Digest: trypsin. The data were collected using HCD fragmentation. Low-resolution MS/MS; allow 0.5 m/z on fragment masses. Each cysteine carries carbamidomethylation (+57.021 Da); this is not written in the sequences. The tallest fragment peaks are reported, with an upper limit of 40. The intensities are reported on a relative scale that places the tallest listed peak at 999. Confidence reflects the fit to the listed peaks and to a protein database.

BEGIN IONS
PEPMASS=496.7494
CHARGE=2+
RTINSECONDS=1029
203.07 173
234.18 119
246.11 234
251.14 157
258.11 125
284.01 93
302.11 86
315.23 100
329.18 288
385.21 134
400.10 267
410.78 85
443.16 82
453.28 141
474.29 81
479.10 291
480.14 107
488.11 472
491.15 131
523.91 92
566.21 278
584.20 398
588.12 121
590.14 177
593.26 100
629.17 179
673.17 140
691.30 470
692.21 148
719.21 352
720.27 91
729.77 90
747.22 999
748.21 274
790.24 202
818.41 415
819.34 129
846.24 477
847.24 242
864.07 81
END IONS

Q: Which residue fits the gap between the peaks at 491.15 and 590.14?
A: The distance between the peaks is 98.99, which fits the residue mass of valine (V), 99.07.

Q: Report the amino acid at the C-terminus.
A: Lysine, written K.

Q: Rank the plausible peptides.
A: SDVTVQESK 99%

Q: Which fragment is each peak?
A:
203.07: b2
234.18: y2
246.11: y4^2
284.01: b3-18
302.11: b3
385.21: b4-18
453.28: y8^2
488.11: prec-18^2
491.15: y4
590.14: y5
691.30: y6
692.21: y6 iso1
790.24: y7
846.24: b8
847.24: b8 iso1

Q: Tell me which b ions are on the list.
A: b2, b3 and b8.

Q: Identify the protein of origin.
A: RNA-binding protein KhpB (khpB, Q01620), residues 79 to 87.

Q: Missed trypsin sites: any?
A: No site was missed.

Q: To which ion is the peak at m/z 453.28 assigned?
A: At m/z 453.28: y8^2, corresponding to the last 8 residues (DVTVQESK), charge 2+.